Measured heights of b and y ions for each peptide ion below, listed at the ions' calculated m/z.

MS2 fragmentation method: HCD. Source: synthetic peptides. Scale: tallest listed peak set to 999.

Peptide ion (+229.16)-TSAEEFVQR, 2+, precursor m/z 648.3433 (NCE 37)
175.119 -- 470 y1+
303.178 -- 70 y2+
331.218 -- 140 b1+
402.246 -- 40 y3+
418.250 -- 100 b2+
489.287 -- 170 b3+
549.314 -- 270 y4+
618.330 -- 380 b4+
678.357 -- 220 y5+
747.372 -- 999 b5+
807.400 -- 70 y6+
878.437 -- 110 y7+
894.441 -- 669 b6+
965.469 -- 280 y8+
993.509 -- 220 b7+
1121.568 -- 160 b8+

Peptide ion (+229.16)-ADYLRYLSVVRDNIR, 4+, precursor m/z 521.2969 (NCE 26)
175.119 -- 107 y1+
402.246 -- 54 y3+
416.234 -- 392 b2+
424.745 -- 89 b5++
479.775 -- 89 y8++
522.638 -- 36 b11+++
536.317 -- 71 y9++
556.318 -- 999 y13+++
560.981 -- 125 b12+++
579.298 -- 71 b3+
598.995 -- 71 b13+++
606.335 -- 54 b8++
617.849 -- 107 y10++
636.690 -- 89 b14+++
655.869 -- 71 b9++

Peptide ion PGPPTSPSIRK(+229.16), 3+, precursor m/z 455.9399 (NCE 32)
155.081 -- 999 b2+
252.134 -- 80 b3+
266.692 -- 10 y2++
323.234 -- 30 y3++
349.187 -- 10 b4+
366.750 -- 10 y4++
376.276 -- 220 y1+
415.276 -- 280 y5++
458.793 -- 430 y6++

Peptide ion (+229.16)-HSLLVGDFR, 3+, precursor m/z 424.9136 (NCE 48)
175.119 -- 350 y1+
184.118 -- 220 b1++
227.634 -- 90 b2++
322.187 -- 999 y2+
367.229 -- 669 b1+
454.261 -- 619 b2+
494.236 -- 40 y4+
567.345 -- 100 b3+
593.304 -- 50 y5+
680.429 -- 10 b4+
706.388 -- 10 y6+

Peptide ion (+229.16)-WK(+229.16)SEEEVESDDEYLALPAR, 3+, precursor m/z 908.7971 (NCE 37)
175.119 -- 450 y1+
246.156 -- 20 y2+
343.209 -- 360 y3+
387.257 -- 80 b2++
416.250 -- 110 b1+
430.773 -- 50 b3++
456.293 -- 140 y4+
495.295 -- 230 b4++
527.330 -- 240 y5+
559.816 -- 340 b5++
624.337 -- 999 b6++
640.414 -- 160 y6+
673.871 -- 370 b7++
738.393 -- 390 b8++
781.909 -- 90 b9++
803.477 -- 270 y7+
839.422 -- 210 b10++
896.936 -- 579 b11++
932.520 -- 380 y8+
961.457 -- 589 b12++
989.582 -- 70 b4+
1042.989 -- 190 b13++
1047.547 -- 300 y9+
1099.531 -- 50 b14++
1118.625 -- 60 b5+
1135.049 -- 60 b15++
1155.071 -- 50 y18++
1162.574 -- 120 y10+
1191.591 -- 60 b16++
1247.667 -- 110 b6+
1249.606 -- 270 y11+
1275.636 -- 80 b18++
1346.736 -- 230 b7+
1378.649 -- 190 y12+
1477.717 -- 90 y13+
1606.760 -- 60 y14+

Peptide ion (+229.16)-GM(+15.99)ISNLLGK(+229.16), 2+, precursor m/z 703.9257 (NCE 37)
287.192 -- 272 b1+
376.276 -- 409 y1+
433.297 -- 999 y2+
434.227 -- 182 b2+
546.381 -- 726 y3+
547.311 -- 91 b3+
634.343 -- 45 b4+
659.465 -- 272 y4+
748.386 -- 136 b5+
773.508 -- 363 y5+
860.540 -- 590 y6+
973.624 -- 227 y7+
974.554 -- 91 b7+
1031.576 -- 45 b8+

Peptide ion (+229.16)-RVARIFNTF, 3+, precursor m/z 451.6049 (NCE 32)
166.086 -- 796 y1+
193.639 -- 145 b1++
267.134 -- 232 y2+
356.743 -- 145 b4++
386.271 -- 43 b1+
413.285 -- 43 b5++
486.819 -- 290 b6++
543.840 -- 999 b7++
594.364 -- 275 b8++
868.468 -- 72 y7+
967.536 -- 87 y8+

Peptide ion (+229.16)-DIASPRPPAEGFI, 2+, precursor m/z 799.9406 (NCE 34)
132.102 -- 50 y1+
279.170 -- 90 y2+
336.192 -- 10 y3+
345.197 -- 999 b1+
435.256 -- 120 b6++
458.281 -- 350 b2+
483.782 -- 20 b7++
529.318 -- 320 b3+
567.827 -- 60 b9++
616.350 -- 380 b4+
632.348 -- 490 b10++
633.324 -- 50 y6+
660.859 -- 140 b11++
730.377 -- 529 y7+
734.393 -- 260 b12++
869.504 -- 110 b6+
886.478 -- 10 y8+
983.531 -- 180 y9+
1070.563 -- 120 y10+
1141.600 -- 250 y11+
1254.684 -- 270 y12+
1263.689 -- 10 b10+
1320.711 -- 10 b11+

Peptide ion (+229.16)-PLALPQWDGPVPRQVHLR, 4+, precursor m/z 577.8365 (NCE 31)
175.119 -- 100 y1+
425.262 -- 20 y3+
440.307 -- 110 b2+
453.275 -- 50 y7++
511.344 -- 779 b3+
551.336 -- 100 y9++
562.306 -- 360 y14+++
579.846 -- 979 y10++
600.001 -- 10 y15+++
624.428 -- 999 b4+
637.360 -- 450 y11++
652.389 -- 20 y5+
730.399 -- 789 y12++
794.429 -- 270 y13++
842.955 -- 430 y14++
849.540 -- 170 b6+